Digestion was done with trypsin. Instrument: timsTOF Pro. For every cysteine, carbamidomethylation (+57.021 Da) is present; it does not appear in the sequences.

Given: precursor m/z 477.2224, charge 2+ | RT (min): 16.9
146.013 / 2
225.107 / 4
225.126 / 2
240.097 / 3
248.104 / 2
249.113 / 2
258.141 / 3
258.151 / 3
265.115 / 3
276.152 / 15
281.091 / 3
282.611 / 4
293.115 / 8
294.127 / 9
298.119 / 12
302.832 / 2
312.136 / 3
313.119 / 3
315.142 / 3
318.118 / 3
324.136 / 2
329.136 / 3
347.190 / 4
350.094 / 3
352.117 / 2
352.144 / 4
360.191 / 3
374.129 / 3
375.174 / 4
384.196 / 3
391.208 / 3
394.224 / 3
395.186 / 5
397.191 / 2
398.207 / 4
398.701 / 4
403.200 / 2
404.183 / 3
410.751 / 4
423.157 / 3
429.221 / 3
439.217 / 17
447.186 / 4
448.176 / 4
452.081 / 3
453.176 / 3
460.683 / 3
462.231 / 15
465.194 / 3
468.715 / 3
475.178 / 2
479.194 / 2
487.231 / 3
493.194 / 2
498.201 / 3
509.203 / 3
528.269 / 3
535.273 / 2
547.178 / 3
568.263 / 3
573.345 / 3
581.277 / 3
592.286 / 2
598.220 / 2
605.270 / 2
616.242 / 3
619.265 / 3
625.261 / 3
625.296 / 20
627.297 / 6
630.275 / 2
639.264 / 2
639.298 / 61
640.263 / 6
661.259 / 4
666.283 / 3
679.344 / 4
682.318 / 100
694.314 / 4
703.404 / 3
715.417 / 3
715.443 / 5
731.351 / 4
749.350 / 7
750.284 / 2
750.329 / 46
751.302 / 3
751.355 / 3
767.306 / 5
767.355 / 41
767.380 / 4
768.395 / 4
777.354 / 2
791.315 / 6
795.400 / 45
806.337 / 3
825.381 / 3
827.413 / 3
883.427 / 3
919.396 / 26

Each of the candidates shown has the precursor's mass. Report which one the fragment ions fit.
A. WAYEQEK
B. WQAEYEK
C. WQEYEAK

Choice B, WQAEYEK.

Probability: 0.99
Assigned peaks: 258.141 is y2-H2O, 276.152 is y2, 298.119 is b2-NH3, 315.142 is b2, 375.174 is y6-H2O^2, 439.217 is y3, 468.715 is p-NH3^2, 493.194 is internal-AEYE, 498.201 is b4-NH3, 568.263 is y4, 639.298 is y5, 661.259 is b5-NH3, 749.350 is y6-H2O, 750.329 is y6-NH3, 767.355 is y6
Probably mixed in: ASLGYDATR (2+, m/z 477.24): 462.231 is y4, 625.296 is y5, 682.318 is y6, 795.400 is y7